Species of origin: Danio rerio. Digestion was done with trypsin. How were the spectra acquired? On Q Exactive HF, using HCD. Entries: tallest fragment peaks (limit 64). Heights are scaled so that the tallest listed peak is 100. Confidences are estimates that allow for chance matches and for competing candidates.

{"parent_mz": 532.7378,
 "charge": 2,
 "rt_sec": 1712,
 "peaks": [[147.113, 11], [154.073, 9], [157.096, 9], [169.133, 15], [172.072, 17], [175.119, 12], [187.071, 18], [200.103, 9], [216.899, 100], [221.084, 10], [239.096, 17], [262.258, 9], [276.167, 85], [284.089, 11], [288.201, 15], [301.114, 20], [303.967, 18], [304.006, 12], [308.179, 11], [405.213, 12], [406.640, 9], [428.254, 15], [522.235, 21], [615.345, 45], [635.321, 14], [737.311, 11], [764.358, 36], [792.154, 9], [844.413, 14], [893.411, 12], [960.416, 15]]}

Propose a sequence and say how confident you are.
NGEEIMDTR (confidence 0.99)

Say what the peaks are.
172.072 b2, 175.119 y1, 276.167 y2, 284.089 b3-NH3, 301.114 b3, 522.235 y4, 635.321 y5, 764.358 y6, 893.411 y7

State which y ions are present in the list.
y1, y2, y4, y5, y6 and y7.